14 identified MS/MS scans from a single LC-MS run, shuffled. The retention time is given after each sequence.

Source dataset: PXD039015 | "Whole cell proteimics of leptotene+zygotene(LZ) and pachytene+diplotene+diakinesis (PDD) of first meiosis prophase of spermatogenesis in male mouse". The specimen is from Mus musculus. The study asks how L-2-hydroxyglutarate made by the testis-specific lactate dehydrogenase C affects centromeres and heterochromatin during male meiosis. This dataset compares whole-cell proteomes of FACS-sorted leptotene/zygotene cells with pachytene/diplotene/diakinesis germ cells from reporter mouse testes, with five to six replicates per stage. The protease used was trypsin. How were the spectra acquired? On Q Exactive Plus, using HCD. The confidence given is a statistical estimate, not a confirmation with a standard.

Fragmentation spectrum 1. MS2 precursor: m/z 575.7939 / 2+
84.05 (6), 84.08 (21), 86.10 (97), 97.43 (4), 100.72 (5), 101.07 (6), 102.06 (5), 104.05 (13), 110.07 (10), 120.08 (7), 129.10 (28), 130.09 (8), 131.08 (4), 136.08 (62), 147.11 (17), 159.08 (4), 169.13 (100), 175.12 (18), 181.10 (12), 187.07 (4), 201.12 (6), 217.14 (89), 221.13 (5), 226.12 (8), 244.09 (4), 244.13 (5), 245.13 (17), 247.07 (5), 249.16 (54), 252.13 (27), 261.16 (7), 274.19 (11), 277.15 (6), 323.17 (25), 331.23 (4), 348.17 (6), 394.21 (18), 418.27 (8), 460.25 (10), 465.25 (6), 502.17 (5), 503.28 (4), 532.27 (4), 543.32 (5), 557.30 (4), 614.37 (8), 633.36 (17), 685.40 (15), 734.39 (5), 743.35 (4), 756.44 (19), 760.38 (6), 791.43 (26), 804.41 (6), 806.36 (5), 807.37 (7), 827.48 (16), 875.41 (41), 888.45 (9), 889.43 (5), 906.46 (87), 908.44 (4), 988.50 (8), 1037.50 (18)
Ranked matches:
1. LMDGTSQSLAK - 99%
Fragment matches:
147.11 → y1
331.23 → y3
418.27 → y4
633.36 → y6
791.43 → y8
906.46 → y9
1037.50 → y10
245.13 → b2
129.10 → y1-18
130.09 → y1-17
201.12 → y2-17
888.45 → y9-18
889.43 → y9-17
217.14 → a2
84.05 → imm(Q-17)
84.08 → imm(K-17)
86.10 → imm(L/I)
101.07 → imm(Q)
104.05 → imm(M)
Looks chimeric with: YIDQEELNK (2+, m/z 576.29): y2 261.16, b2 277.15, y4 503.28, y6 760.38, y7 875.41, y8 988.50
Elution time: 73.2 minutes

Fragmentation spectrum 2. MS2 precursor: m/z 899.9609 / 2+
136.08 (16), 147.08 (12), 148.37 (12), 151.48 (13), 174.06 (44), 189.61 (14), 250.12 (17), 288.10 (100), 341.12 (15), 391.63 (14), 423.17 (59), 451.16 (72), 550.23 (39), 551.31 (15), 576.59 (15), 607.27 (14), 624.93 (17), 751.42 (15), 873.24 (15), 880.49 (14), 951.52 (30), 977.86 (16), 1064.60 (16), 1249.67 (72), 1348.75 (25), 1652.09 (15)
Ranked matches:
1. (ac)-MNYVGQLAETVFGTVK - 99%
Fragment matches:
551.31 → y5
880.49 → y8
951.52 → y9
1064.60 → y10
1249.67 → y12
1348.75 → y13
174.06 → b1
288.10 → b2
451.16 → b3
550.23 → b4
423.17 → a3
136.08 → imm(Y)
Elution time: 153.3 minutes

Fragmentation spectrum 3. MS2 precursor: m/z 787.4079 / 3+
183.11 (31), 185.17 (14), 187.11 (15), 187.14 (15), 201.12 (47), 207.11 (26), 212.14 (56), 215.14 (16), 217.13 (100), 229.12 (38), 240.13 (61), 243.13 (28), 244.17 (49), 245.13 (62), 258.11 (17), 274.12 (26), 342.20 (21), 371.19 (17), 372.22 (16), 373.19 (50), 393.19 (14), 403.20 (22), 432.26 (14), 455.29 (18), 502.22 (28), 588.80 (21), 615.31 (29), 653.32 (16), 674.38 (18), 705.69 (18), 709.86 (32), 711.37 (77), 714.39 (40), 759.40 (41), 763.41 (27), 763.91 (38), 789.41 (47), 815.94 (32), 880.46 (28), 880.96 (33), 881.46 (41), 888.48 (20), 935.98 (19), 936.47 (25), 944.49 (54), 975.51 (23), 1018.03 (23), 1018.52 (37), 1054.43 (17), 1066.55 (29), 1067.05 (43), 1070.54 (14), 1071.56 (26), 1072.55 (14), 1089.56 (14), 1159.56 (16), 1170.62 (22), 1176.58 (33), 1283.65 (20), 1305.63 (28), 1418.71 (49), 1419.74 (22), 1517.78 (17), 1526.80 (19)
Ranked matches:
1. LDPFQELVLESNSVDELREK - 99%
Fragment matches:
432.26 → y3
674.38 → y5
789.41 → y6
888.48 → y7
975.51 → y8
1089.56 → y9
1176.58 → y10
588.80 → y10(2+)
1305.63 → y11
653.32 → y11(2+)
1418.71 → y12
709.86 → y12(2+)
1517.78 → y13
759.40 → y13(2+)
815.94 → y14(2+)
880.46 → y15(2+)
944.49 → y16(2+)
1018.03 → y17(2+)
1066.55 → y18(2+)
711.37 → y18(3+)
229.12 → b2
1159.56 → y10-17
935.98 → y16-17(2+)
201.12 → a2
342.20 → ELV internal
371.19 → QEL internal
373.19 → PFQ internal
455.29 → ELVL internal
615.31 → PFQEL internal
714.39 → PFQELV internal
880.96 → y15(2+) iso1
881.46 → y15(2+) iso2
936.47 → y16-17(2+) iso1
1018.52 → y17(2+) iso1
1067.05 → y18(2+) iso1
Elution time: 127.8 minutes

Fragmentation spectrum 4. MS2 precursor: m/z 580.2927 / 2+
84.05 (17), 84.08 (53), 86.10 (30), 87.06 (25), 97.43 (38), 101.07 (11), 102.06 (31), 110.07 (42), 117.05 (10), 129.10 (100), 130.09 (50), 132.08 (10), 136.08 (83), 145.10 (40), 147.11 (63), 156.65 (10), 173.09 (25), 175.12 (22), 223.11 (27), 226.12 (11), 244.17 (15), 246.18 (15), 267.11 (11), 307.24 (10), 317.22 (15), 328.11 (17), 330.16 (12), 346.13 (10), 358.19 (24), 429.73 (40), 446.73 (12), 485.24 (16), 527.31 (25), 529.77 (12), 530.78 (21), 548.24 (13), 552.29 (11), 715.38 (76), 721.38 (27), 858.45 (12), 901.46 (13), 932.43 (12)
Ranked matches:
1. TAEHFQEAVK - 99%
Fragment matches:
147.11 → y1
246.18 → y2
317.22 → y3
721.38 → y6
858.45 → y7
429.73 → y7(2+)
529.77 → y9(2+)
173.09 → b2
129.10 → y1-18
130.09 → y1-17
485.24 → y8-18(2+)
145.10 → a2
84.05 → imm(E-18)
84.08 → imm(K-17)
101.07 → imm(Q)
102.06 → imm(E)
110.07 → imm(H)
Elution time: 57.9 minutes

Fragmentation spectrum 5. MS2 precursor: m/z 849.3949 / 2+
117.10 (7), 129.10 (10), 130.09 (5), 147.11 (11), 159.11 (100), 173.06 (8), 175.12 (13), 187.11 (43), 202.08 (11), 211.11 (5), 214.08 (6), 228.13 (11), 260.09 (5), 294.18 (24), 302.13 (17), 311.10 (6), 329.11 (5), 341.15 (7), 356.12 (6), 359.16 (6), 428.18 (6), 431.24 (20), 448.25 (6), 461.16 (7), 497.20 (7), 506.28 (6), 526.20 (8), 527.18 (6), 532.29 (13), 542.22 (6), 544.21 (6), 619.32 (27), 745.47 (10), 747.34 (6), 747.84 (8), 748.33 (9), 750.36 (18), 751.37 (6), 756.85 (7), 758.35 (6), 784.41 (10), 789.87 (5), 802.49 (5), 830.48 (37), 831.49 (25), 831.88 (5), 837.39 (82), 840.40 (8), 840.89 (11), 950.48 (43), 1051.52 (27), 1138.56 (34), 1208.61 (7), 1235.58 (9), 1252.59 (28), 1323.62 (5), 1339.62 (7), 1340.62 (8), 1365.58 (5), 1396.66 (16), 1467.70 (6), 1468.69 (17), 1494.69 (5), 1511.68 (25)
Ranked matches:
1. SVDGSNSTLSMSTHFK - 99%
Fragment matches:
147.11 → y1
294.18 → y2
431.24 → y3
532.29 → y4
619.32 → y5
750.36 → y6
837.39 → y7
950.48 → y8
1051.52 → y9
1138.56 → y10
1252.59 → y11
1339.62 → y12
1396.66 → y13
1511.68 → y14
187.11 → b2
302.13 → b3
359.16 → b4
129.10 → y1-18
130.09 → y1-17
1235.58 → y11-17
747.34 → y14-18(2+)
747.84 → y14-17(2+)
341.15 → b4-18
428.18 → b5-18
542.22 → b6-18
159.11 → a2
840.40 → prec-18(2+)
840.89 → prec-17(2+)
173.06 → DG internal
202.08 → SN internal
260.09 → DGS internal
748.33 → y14-17(2+) iso1
1340.62 → y12 iso1
Elution time: 81.6 minutes

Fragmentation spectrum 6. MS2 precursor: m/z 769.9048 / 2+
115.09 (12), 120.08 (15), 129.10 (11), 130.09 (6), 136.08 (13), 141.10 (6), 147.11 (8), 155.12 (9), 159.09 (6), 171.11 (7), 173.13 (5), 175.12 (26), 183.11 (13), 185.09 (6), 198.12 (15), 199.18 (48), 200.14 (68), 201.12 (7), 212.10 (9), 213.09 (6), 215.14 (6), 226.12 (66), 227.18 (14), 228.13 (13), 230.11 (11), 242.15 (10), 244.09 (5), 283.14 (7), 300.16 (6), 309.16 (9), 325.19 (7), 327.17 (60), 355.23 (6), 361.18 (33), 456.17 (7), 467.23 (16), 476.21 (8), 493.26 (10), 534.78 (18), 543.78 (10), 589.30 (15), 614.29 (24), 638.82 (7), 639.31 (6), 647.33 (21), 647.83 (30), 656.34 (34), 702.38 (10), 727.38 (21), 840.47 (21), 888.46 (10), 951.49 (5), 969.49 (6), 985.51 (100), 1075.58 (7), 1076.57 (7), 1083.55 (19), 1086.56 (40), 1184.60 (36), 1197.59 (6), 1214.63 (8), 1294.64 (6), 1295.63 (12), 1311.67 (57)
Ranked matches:
1. NLPQTPWIIDGER - 99%
Fragment matches:
175.12 → y1
361.18 → y3
476.21 → y4
589.30 → y5
702.38 → y6
888.46 → y7
985.51 → y8
493.26 → y8(2+)
1086.56 → y9
543.78 → y9(2+)
1214.63 → y10
1311.67 → y11
656.34 → y11(2+)
228.13 → b2
325.19 → b3
534.78 → y9-18(2+)
1197.59 → y10-17
1294.64 → y11-17
647.33 → y11-18(2+)
647.83 → y11-17(2+)
200.14 → a2
198.12 → PQ-28 internal
199.18 → II-28 internal
212.10 → QT-18 internal
226.12 → PQ internal
227.18 → II internal
230.11 → QT internal
309.16 → PQT-18 internal
327.17 → PQT internal
159.09 → imm(W)
Elution time: 112.5 minutes

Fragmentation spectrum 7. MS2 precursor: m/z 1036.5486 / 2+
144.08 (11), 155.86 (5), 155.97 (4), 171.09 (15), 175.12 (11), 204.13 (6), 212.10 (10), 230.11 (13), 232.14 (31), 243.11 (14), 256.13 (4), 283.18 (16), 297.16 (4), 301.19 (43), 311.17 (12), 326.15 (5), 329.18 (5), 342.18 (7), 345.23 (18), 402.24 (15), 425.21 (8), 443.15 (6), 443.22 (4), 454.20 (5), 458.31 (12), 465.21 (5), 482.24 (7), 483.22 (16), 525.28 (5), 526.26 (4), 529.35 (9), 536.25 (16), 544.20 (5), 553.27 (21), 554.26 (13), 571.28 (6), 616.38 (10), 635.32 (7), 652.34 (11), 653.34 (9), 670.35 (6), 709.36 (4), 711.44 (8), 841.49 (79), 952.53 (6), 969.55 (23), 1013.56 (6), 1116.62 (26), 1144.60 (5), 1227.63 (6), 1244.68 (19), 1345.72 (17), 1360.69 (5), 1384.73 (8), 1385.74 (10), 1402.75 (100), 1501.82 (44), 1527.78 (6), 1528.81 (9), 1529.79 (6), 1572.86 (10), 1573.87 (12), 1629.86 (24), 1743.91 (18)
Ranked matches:
1. AGTVNGAVGTQFQPQSALLGR - 99%
Fragment matches:
175.12 → y1
232.14 → y2
345.23 → y3
458.31 → y4
616.38 → y6
841.49 → y8
969.55 → y9
1116.62 → y10
1244.68 → y11
1345.72 → y12
1402.75 → y13
1501.82 → y14
1572.86 → y15
1629.86 → y16
1743.91 → y17
230.11 → b3
329.18 → b4
443.22 → b5
571.28 → b7
670.35 → b8
952.53 → y9-17
1384.73 → y13-18
212.10 → b3-18
311.17 → b4-18
425.21 → b5-18
482.24 → b6-18
483.22 → b6-17
553.27 → b7-18
554.26 → b7-17
652.34 → b8-18
709.36 → b9-18
301.19 → a4
243.11 → NGA internal
342.18 → VNGA internal
1385.74 → y13-18 iso1
1573.87 → y15 iso1
Elution time: 105.8 minutes

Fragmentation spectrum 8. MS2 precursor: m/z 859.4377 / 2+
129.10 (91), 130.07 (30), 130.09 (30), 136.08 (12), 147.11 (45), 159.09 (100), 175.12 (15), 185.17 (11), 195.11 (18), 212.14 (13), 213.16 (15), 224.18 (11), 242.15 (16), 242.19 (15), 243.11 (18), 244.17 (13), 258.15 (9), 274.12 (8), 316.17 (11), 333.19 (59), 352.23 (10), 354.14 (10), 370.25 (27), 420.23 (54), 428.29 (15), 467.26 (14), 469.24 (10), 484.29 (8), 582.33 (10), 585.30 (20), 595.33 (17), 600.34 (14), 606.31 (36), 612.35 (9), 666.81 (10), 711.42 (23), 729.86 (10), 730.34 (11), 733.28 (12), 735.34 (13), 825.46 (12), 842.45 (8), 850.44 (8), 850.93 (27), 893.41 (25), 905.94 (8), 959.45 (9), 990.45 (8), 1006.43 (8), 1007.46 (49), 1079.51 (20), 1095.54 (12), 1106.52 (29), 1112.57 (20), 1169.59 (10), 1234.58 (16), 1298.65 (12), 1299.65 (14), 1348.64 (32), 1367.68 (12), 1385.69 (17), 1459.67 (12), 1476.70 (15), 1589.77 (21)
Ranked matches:
1. KLQNQVNGTEWSWK - 99%
Fragment matches:
147.11 → y1
333.19 → y2
420.23 → y3
606.31 → y4
735.34 → y5
893.41 → y7
1007.46 → y8
1106.52 → y9
1234.58 → y10
1348.64 → y11
1476.70 → y12
1589.77 → y13
242.19 → b2
370.25 → b3
484.29 → b4
612.35 → b5
711.42 → b6
825.46 → b7
1112.57 → b10
1298.65 → b11
1385.69 → b12
129.10 → y1-18
130.09 → y1-17
316.17 → y2-17
1459.67 → y12-17
729.86 → y12-18(2+)
730.34 → y12-17(2+)
224.18 → b2-18
352.23 → b3-18
467.26 → b4-17
595.33 → b5-17
1095.54 → b10-17
1367.68 → b12-18
850.44 → prec-18(2+)
850.93 → prec-17(2+)
242.15 → LQ internal
243.11 → QN internal
159.09 → imm(W)
1299.65 → b11 iso1
Elution time: 86.8 minutes

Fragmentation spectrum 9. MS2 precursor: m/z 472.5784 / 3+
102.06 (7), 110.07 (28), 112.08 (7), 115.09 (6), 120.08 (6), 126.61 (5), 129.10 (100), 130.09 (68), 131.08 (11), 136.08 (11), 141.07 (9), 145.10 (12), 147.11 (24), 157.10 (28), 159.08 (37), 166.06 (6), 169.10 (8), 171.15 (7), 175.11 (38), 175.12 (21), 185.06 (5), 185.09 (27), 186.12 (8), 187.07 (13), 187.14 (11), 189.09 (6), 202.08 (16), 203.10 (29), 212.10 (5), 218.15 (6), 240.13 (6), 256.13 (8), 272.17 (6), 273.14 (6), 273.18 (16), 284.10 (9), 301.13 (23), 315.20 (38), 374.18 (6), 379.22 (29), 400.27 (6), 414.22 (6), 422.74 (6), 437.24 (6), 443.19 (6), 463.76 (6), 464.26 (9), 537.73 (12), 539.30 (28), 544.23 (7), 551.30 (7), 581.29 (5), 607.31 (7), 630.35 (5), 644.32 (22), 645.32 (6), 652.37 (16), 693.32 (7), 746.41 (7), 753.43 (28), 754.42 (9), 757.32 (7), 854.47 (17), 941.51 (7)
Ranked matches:
1. TTASNSTTISHPAK - 99%
Fragment matches:
147.11 → y1
218.15 → y2
315.20 → y3
539.30 → y5
652.37 → y6
753.43 → y7
854.47 → y8
941.51 → y9
607.31 → y12(2+)
203.10 → b2
129.10 → y1-18
130.09 → y1-17
185.09 → b2-18
256.13 → b3-18
544.23 → b6-18
175.11 → a2
110.07 → imm(H)
Elution time: 47.4 minutes

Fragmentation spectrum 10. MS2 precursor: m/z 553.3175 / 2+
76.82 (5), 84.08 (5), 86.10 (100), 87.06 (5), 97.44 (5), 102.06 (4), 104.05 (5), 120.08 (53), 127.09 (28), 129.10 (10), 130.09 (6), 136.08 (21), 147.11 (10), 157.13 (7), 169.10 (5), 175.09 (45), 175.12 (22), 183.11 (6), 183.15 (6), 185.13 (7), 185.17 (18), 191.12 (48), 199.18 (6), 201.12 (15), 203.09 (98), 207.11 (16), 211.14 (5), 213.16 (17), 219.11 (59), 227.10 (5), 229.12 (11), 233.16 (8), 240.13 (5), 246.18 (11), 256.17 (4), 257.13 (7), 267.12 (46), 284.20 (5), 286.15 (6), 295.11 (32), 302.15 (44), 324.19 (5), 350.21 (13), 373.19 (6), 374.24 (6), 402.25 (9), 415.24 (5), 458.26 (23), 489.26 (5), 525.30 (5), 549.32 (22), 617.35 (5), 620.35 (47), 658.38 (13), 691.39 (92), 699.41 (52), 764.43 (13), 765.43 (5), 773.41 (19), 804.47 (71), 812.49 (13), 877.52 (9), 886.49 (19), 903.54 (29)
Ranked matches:
1. AMVLAAFVQR - 99%
Fragment matches:
175.12 → y1
402.25 → y3
549.32 → y4
620.35 → y5
691.39 → y6
804.47 → y7
903.54 → y8
203.09 → b2
302.15 → b3
415.24 → b4
286.15 → y2-17
175.09 → a2
157.13 → LA-28 internal
185.13 → LA internal
185.17 → VL-28 internal
191.12 → AF-28 internal
213.16 → VL internal
219.11 → AF internal
256.17 → LAA internal
284.20 → VLA internal
86.10 → imm(L/I)
104.05 → imm(M)
120.08 → imm(F)
Elution time: 108.7 minutes

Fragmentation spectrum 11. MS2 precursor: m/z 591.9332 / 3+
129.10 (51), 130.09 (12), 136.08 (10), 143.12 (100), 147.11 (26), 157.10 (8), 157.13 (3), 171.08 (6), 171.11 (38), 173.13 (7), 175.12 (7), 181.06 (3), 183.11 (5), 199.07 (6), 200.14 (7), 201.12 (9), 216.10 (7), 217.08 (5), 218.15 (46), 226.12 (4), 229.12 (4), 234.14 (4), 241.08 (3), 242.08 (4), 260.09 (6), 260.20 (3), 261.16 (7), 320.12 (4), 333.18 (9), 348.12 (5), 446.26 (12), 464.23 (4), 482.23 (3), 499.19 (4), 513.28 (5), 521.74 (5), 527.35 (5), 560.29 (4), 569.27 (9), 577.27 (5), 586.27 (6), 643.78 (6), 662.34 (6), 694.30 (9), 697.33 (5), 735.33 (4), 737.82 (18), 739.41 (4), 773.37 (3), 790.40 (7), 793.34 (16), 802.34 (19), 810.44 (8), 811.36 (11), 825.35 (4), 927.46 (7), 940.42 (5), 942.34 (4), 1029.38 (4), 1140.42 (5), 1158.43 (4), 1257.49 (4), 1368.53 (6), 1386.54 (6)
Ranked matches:
1. AVESTDEDHQTDLDAK - 99%
Fragment matches:
147.11 → y1
218.15 → y2
333.18 → y3
446.26 → y4
662.34 → y6
790.40 → y7
927.46 → y8
464.23 → y8(2+)
521.74 → y9(2+)
586.27 → y10(2+)
643.78 → y11(2+)
694.30 → y12(2+)
737.82 → y13(2+)
802.34 → y14(2+)
171.11 → b2
129.10 → y1-18
130.09 → y1-17
200.14 → y2-18
201.12 → y2-17
773.37 → y7-17
577.27 → y10-18(2+)
793.34 → y14-18(2+)
143.12 → a2
199.07 → ES-18 internal
217.08 → ES internal
229.12 → VE internal
Elution time: 63.1 minutes

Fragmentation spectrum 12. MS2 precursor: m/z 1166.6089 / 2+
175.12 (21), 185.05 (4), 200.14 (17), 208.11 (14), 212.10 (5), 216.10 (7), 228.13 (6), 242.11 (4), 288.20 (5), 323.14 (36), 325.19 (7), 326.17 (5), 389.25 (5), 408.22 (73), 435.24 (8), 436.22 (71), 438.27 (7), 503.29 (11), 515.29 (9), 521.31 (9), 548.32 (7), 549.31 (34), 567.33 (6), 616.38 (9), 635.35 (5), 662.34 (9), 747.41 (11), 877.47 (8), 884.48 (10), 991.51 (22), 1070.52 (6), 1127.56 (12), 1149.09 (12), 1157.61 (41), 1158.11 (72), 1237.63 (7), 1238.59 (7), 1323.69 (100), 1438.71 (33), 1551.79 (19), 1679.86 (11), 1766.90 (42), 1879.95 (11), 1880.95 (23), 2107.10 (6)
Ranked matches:
1. QPNIISQLDPVNEHMLNTIR - 99%
Fragment matches:
175.12 → y1
288.20 → y2
389.25 → y3
503.29 → y4
616.38 → y5
747.41 → y6
884.48 → y7
1127.56 → y9
1323.69 → y11
662.34 → y11(2+)
1438.71 → y12
1551.79 → y13
1679.86 → y14
1766.90 → y15
1879.95 → y16
2107.10 → y18
208.11 → b2-18
323.14 → b3-17
435.24 → b4-18
436.22 → b4-17
548.32 → b5-18
549.31 → b5-17
635.35 → b6-18
877.47 → b8-17
991.51 → b9-18
1157.61 → prec-18(2+)
1158.11 → prec-17(2+)
200.14 → NI-28 internal
212.10 → PN internal
216.10 → SQ internal
228.13 → NI internal
325.19 → PNI internal
326.17 → LDP internal
438.27 → PNII internal
1880.95 → y16 iso1
Elution time: 117.0 minutes

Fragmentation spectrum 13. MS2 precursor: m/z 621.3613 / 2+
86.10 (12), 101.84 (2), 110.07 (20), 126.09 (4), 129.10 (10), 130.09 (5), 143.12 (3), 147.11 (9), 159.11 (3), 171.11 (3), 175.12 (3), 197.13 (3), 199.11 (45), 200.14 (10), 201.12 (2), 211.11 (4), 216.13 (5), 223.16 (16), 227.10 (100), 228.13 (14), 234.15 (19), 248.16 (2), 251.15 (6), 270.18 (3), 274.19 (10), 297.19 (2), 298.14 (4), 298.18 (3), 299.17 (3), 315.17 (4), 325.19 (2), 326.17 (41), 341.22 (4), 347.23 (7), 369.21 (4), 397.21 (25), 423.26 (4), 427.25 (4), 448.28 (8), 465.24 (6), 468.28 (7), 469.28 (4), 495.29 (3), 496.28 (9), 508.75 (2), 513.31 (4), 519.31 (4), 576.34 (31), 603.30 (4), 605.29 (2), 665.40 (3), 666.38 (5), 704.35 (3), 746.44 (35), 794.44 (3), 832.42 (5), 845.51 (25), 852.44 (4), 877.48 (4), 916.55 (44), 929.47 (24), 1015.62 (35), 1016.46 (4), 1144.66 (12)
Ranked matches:
1. PEVAVK(ac)GATISK - 99%
Fragment matches:
147.11 → y1
234.15 → y2
347.23 → y3
448.28 → y4
519.31 → y5
576.34 → y6
746.44 → y7
845.51 → y8
423.26 → y8(2+)
916.55 → y9
1015.62 → y10
1144.66 → y11
227.10 → b2
326.17 → b3
397.21 → b4
496.28 → b5
666.38 → b6
794.44 → b8
129.10 → y1-18
130.09 → y1-17
216.13 → y2-18
877.48 → b9-18
199.11 → a2
298.18 → a3
369.21 → a4
468.28 → a5
171.11 → VA internal
200.14 → K(ac)G-28 internal
201.12 → IS internal
228.13 → K(ac)G internal
270.18 → VK(ac) internal
299.17 → K(ac)GA internal
341.22 → AVK(ac) internal
86.10 → imm(L/I)
126.09 → imm(K(ac)-17)
143.12 → imm(K(ac))
Elution time: 82.1 minutes

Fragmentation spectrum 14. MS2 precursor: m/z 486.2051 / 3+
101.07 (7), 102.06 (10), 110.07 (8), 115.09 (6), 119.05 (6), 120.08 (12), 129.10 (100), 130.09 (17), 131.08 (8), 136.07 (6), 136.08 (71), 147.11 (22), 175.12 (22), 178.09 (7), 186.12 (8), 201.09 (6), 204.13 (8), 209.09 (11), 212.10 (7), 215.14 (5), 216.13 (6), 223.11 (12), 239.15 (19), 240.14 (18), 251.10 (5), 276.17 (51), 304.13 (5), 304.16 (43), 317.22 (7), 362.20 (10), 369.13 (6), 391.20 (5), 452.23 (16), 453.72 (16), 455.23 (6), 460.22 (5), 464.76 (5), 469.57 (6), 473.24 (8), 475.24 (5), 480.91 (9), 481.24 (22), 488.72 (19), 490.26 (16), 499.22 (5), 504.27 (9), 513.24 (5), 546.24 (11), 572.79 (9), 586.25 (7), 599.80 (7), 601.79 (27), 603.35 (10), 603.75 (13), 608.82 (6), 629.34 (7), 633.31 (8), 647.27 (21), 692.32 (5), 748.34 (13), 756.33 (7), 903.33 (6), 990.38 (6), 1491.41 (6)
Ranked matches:
1. YSDDGNRETDER - 99%
Fragment matches:
175.12 → y1
304.16 → y2
460.22 → y7(2+)
488.72 → y8(2+)
546.24 → y9(2+)
603.75 → y10(2+)
647.27 → y11(2+)
251.10 → b2
223.11 → a2
102.06 → imm(E)
136.08 → imm(Y)
Elution time: 46.3 minutes